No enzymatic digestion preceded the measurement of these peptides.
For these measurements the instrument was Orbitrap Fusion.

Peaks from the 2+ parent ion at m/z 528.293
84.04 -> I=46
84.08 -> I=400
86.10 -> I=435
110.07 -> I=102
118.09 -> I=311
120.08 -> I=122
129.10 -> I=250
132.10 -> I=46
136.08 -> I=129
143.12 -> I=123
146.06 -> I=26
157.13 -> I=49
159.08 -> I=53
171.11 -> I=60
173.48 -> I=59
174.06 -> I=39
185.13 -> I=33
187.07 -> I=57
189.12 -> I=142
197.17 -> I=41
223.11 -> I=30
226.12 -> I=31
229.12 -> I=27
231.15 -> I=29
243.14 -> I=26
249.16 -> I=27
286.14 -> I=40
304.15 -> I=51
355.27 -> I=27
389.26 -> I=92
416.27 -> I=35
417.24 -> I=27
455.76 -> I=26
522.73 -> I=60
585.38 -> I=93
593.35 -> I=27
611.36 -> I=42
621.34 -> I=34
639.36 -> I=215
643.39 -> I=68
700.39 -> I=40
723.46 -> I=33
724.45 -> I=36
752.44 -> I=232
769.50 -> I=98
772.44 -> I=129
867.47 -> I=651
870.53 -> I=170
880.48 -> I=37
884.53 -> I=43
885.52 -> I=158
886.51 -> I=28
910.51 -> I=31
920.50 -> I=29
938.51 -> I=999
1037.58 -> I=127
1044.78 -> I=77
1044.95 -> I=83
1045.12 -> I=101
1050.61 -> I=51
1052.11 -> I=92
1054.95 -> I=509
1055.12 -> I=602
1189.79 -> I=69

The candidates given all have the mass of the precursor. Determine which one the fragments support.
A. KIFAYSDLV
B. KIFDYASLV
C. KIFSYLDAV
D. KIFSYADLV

C. How many b and y ions match? 3 for A, 3 for B, 9 for C and 5 for D.

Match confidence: high
Labelled peaks: 84.08 = Imm-K-NH3; 86.10 = Imm-L/I; 118.09 = y1; 120.08 = Imm-F; 136.08 = Imm-Y; 159.08 = internal DA-CO; 171.11 = y2-H2O; 187.07 = internal DA; 189.12 = y2; 229.12 = internal LD; 286.14 = y3-H2O; 304.15 = y3; 389.26 = b3; 417.24 = y4; 611.36 = a5; 621.34 = b5-H2O; 639.36 = b5; 752.44 = b6; 867.47 = b7; 910.51 = a8; 920.50 = b8-H2O; 938.51 = b8